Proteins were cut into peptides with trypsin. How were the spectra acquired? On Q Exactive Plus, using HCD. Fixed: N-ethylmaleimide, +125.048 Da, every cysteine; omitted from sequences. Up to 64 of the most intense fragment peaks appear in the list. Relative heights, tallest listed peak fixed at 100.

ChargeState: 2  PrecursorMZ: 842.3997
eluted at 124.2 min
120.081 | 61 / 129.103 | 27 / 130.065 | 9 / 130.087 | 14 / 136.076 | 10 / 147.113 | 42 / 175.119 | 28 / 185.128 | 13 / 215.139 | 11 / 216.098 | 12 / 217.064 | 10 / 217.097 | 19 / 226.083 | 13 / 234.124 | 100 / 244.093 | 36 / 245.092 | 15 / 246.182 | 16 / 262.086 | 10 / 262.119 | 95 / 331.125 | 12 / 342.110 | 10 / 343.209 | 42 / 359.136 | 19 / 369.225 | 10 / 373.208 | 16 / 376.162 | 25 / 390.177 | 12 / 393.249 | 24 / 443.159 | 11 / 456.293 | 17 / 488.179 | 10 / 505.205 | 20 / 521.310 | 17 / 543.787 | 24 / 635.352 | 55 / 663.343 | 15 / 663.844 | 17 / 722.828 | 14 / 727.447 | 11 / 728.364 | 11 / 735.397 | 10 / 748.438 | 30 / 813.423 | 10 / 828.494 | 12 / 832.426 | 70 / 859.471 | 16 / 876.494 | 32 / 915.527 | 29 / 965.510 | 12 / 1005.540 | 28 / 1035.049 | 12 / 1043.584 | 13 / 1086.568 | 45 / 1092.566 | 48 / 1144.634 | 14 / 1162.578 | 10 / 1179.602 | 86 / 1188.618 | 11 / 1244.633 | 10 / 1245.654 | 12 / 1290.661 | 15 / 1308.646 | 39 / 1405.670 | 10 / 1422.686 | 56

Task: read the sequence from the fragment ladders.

A precursor at m/z 842.3997 with charge 2+ means a neutral mass of 1682.785 Da.

The y series goes from the C-terminus, and its starting value is water plus a proton (19.018):
y1 147.113: +128.095 = K
y2 246.182: +99.069 = V
y3 393.249: +147.067 = F
y4 521.310: +128.061 = Q
y5 635.352: +114.042 = N
y6 748.438: +113.086 = L/I
y7 876.494: +128.056 = Q
y8 1005.540: +129.046 = E
y9 1092.566: +87.026 = S
y10 1179.602: +87.036 = S
y11 1308.646: +129.044 = E
y12 1422.686: +114.040 = N
From the final y ion to the full peptide (MH+): 261.11 = a gap consistent with F + N

b series, reading in from the N-terminus, initial value a proton (1.007):
b2 262.119: +261.112 = a gap consistent with F + N
b3 376.162: +114.043 = N
b4 505.205: +129.043 = E

The steps fix (261.112 Da)NESSEQLNQFVK, where a mass stands for residues that they leave open. L = Leu or Ile.

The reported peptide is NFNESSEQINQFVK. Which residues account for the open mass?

261.112 Da is NF, whose residues add up to 261.111.
Whole peptide: calculated 1682.790 Da, measured 1682.785.

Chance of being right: 99%
Fragment annotation: {"imm(F)": 120.08, "y1-H2O": 129.10, "y1-NH3": 130.09, "y1": 147.11, "int. NE-CO": 216.10, "int. NE-H2O": 226.08, "a2": 234.12, "int. NE": 244.09, "b2-NH3": 245.09, "y2": 246.18, "b2": 262.12, "int. NES": 331.13, "b3-NH3": 359.14, "b3": 376.16, "int. NQF": 390.18, "y3": 393.25, "b4-NH3": 488.18, "b4": 505.21, "y4": 521.31, "y5": 635.35, "y6": 748.44, "y7-NH3": 859.47, "y7": 876.49, "y8": 1005.54, "y9": 1092.57, "y10-NH3": 1162.58, "y10": 1179.60, "y11": 1308.65, "y12-NH3": 1405.67, "y12": 1422.69}